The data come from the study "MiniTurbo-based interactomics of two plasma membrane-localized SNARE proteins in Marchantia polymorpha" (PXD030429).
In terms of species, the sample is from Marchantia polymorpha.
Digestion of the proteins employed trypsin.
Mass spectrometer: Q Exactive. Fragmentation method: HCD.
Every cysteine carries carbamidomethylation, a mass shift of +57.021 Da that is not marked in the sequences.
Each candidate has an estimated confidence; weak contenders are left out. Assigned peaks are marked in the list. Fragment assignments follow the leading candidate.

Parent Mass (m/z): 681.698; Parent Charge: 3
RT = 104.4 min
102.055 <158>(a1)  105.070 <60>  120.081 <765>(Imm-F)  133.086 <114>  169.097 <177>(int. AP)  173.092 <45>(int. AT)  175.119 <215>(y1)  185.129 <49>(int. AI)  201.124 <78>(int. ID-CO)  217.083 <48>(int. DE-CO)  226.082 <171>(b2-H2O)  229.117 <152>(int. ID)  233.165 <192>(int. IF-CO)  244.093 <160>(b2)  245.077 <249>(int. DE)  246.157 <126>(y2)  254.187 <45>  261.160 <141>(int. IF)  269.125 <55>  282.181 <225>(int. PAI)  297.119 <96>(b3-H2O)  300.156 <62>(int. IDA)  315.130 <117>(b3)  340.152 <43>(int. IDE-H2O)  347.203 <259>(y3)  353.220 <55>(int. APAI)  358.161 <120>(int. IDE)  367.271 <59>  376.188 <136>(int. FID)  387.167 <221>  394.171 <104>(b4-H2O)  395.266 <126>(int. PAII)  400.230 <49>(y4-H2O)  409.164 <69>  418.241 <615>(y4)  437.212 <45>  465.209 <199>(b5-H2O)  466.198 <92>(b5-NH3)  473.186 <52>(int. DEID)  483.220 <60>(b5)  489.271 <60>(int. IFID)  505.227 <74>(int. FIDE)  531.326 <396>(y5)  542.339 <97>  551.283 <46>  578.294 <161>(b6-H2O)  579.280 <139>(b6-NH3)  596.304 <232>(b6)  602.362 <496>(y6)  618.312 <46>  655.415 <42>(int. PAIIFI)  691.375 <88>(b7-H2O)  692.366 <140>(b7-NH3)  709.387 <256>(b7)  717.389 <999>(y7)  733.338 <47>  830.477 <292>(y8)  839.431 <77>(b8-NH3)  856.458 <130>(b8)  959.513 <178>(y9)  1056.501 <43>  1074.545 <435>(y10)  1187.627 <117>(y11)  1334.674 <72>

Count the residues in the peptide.
Length: 19 residues.

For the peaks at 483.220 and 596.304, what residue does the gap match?
With a residue mass of 113.084, leucine or isoleucine (L/I) matches the gap of 113.084.

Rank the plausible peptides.
ENAPAIIFIDEIDAIATAR (high)

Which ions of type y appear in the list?
y1, y2, y3, y4, y5, y6, y7, y8, y9, y10 and y11.

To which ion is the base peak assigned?
The ion y7 accounts for m/z 717.389: the last 7 residues (DAIATAR), charge 1+.